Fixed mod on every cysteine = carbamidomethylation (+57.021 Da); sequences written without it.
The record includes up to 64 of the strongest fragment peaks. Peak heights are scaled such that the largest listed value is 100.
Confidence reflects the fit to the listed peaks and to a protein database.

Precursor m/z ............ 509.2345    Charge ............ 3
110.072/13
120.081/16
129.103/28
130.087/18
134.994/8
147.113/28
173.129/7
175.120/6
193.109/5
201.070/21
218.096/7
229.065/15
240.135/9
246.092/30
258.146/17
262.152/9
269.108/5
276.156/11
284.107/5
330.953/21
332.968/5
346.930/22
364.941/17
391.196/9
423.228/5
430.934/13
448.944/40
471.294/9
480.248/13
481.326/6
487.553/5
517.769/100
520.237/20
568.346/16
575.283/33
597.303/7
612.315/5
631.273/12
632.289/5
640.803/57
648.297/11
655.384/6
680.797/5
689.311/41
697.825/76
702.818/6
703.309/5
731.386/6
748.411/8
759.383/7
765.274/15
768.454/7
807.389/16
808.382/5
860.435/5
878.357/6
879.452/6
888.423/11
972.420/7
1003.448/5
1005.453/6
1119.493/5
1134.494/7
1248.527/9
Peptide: MNMDARPTEGFEK
Reliability: very strong
Not ruled out: none found
Chemical formula: C63H100N18O22S2
Theoretical neutral mass: 1524.6701 Da
Neutral mass: 1524.682 Da
What each peak is: 120.081 [imm. F], 129.103 [y1-18], 130.087 [y1-17], 147.113 [y1], 218.096 [a2], 229.065 [b2-17], 246.092 [b2], 258.146 [y2-18], 276.156 [y2], 423.228 [y3], 480.248 [y4], 517.769 [y9^2+], 575.283 [y10^2+], 632.289 [y11-17^2+], 640.803 [y11^2+], 689.311 [y12-17^2+], 697.825 [y12^2+], 807.389 [y7]

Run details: organism=Homo sapiens. Acquired with HCD fragmentation.